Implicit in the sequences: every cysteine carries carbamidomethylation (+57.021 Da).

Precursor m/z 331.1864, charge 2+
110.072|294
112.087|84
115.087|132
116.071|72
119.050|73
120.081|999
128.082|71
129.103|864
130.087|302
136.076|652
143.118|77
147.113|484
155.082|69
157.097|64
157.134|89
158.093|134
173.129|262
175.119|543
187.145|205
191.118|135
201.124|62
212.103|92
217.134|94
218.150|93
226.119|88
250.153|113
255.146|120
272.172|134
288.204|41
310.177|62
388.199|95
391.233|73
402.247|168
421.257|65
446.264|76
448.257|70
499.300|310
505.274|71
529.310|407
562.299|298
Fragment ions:
120.081,imm(F)
129.103,a2
147.113,y1
130.087,y1-NH3
562.299,y6
212.103,GGP internal
391.233,y3
505.274,y5
448.257,y4
157.097,b2
Best hit: VGGGPFK - very strong, 99%
Molecular formula: C31H48N8O8; Share of listed intensity explained: 41%; From protein: Adenylosuccinate synthetase (NCU09789, Q7S604); Precursor neutral mass: 660.358 Da

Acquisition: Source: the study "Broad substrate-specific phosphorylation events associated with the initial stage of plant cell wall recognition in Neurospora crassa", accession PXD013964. The material is from Neurospora crassa. Conditions of this sample: strain: FGSC 2489; genotype: wild type; medium: Vogel's salts, pre-grown on 2% sucrose; treatment: D-xylose; dose: 2 mM; time: 2 minute. Peptides were produced with trypsin as the protease. Instrument | Q Exactive.